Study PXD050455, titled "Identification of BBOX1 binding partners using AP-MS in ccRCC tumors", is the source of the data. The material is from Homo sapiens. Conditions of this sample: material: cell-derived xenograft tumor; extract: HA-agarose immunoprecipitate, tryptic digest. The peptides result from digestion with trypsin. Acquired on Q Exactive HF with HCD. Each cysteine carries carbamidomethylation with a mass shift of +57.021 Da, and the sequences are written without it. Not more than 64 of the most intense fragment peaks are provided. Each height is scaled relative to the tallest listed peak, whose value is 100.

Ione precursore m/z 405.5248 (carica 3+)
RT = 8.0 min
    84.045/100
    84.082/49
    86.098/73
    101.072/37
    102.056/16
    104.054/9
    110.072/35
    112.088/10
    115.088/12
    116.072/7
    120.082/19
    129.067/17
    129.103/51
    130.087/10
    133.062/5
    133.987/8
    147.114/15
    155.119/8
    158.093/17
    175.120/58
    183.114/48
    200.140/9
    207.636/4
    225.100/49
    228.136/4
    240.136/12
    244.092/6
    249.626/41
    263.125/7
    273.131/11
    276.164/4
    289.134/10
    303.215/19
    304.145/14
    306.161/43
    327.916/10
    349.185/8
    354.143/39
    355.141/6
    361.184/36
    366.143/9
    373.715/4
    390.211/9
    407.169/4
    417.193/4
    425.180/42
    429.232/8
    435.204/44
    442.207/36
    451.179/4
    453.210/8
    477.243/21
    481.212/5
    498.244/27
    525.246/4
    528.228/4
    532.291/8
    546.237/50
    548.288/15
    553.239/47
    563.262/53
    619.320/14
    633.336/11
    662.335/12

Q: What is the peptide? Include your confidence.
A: SHEAQVQEMR
Chance of being right: 99%

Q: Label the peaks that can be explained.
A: Imm-E-18 = 84.045, Imm-Q = 101.072, Imm-E = 102.056, Imm-M = 104.054, Imm-H = 110.072, Imm-R-17 = 112.088, y1-17 = 158.093, y1 = 175.120, b2 = 225.100, y4-18(2+) = 273.131, y2-17 = 289.134, y2 = 306.161, b3 = 354.143, b4-18 = 407.169, y3-18 = 417.193, b4 = 425.180, y3 = 435.204, a5 = 525.246, y4-17 = 546.237, b5 = 553.239, y4 = 563.262, y5 = 662.335

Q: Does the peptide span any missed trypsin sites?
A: Count: 0.

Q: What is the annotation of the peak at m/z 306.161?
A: m/z 306.161 is labelled y2, which refers to the last 2 residues (MR), charge 1+.

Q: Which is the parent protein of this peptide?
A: Myosin-11 (MYH11, P35749), residues 1189 to 1198.